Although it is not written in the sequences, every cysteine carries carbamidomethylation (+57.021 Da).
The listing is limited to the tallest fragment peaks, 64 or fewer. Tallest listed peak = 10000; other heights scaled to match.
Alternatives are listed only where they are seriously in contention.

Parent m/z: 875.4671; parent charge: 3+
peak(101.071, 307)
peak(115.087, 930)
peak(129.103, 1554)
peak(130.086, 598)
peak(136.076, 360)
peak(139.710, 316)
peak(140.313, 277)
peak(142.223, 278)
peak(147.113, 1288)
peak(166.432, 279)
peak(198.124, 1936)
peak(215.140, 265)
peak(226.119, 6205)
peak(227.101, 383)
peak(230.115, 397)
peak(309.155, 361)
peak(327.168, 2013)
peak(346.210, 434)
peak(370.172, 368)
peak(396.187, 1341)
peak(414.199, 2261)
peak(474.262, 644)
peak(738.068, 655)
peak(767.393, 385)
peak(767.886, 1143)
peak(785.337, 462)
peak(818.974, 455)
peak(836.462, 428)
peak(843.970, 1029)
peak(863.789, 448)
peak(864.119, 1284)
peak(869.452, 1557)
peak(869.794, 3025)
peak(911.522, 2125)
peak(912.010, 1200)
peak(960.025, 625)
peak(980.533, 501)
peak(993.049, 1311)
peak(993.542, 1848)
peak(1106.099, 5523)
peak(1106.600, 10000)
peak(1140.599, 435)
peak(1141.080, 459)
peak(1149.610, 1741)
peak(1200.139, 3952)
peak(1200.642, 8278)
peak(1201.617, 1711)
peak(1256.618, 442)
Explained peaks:
147.113  y1 +K
346.210  y3 +QA
474.262  y4 +Q
818.974  y15++
911.522  y17++ +GQ
993.049  y18++ +Y
1106.099  y20++ +PE
1149.610  y21++ +S
1200.139  y22++ +T
226.119  b2 +PQ
327.168  b3 +T
414.199  b4 +S
129.103  y1-H2O
130.086  y1-NH3
1140.599  y21-H2O++
309.155  b3-H2O
396.187  b4-H2O
785.337  b7-H2O
198.124  a2
869.452  parent-H2O+++
869.794  parent-NH3+++
227.101  int PE
230.115  int QT
101.071  Imm-Q
136.076  Imm-Y
993.542  y18++ M+1
1106.600  y20++ M+1
1200.642  y22++ M+1
Top candidate: PQTSPEYGQGINPISRLAQIQQAK (confidence 0.90)
Modified residues: none
Elemental formula: C114H186N34O37
Monoisotopic mass: 2623.3718 Da
Mass error: +2.9 ppm
Share of listed intensity explained: 82%
Protein: Double-stranded RNA-binding protein Staufen homolog 1 (STAU1, O95793)
Precursor neutral mass: 2623.379 Da
Stretches of unproven order: P1-Q2, P5-E6, G8-Q9, G10-I20, Q22-A23

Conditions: Organism of origin: Homo sapiens. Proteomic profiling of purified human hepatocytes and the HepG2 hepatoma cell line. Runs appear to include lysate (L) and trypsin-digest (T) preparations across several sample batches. Digestion: trypsin. Fragmentation type: HCD.